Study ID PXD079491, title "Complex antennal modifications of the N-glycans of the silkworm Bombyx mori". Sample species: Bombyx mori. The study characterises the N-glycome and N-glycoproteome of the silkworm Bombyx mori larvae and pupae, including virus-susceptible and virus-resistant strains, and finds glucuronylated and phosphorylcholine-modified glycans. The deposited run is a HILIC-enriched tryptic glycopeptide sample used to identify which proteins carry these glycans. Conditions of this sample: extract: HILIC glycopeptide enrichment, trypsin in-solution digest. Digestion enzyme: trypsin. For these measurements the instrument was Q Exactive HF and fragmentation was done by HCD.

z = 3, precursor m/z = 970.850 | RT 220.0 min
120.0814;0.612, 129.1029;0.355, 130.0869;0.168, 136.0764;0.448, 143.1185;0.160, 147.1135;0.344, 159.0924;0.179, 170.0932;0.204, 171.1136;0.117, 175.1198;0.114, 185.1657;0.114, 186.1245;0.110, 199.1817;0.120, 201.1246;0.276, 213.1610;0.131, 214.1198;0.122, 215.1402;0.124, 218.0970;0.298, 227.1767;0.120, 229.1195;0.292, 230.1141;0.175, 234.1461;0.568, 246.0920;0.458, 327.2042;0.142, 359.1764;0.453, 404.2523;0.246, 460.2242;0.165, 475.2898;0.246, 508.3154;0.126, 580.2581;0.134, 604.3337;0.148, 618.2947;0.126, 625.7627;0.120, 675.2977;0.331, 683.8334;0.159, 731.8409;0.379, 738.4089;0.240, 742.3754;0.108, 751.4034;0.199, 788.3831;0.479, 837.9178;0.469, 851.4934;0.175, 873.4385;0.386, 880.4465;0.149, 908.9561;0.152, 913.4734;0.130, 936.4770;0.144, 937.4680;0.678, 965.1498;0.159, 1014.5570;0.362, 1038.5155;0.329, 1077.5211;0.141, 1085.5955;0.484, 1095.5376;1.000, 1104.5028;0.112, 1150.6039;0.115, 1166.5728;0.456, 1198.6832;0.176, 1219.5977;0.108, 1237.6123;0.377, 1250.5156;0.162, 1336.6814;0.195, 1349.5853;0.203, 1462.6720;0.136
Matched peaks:
y1: 147.1135
y4: 508.3154
y6: 738.4089
y7: 851.4934
y8: 1014.5570
y9: 1085.5955
y10: 1198.6832
b2: 229.1195
y1-18: 129.1029
y1-17: 130.0869
a2: 201.1246
immonium F: 120.0814
immonium Y: 136.0764
What it could be:
* VEASYFTSLDATVVTQIAYITEFTLK (probable, 90%)
Modified residues: none
Monoisotopic mass: 2909.4950 Da
Share of listed intensity explained: 25%
Measured neutral mass: 2909.528 Da
Order taken from the database: V1-E2, A3-Q16, T21-E22, F23-L25
Probably co-isolated: NMITGTSQADC[+57.0215]AVLIVAAGTGEFEAGISK (3+, m/z 971.15): y2 234.1461, b2 246.0920, b3 359.1764, y4 404.2523, b4 460.2242, y5 475.2898, y6 604.3337, b6 618.2947, y7 751.4034, y8 880.4465, y9 937.4680, y10 1038.5155, y11 1095.5376, y12 1166.5728, y13 1237.6123, b12 1250.5156, y14 1336.6814, b13 1349.5853, b14 1462.6720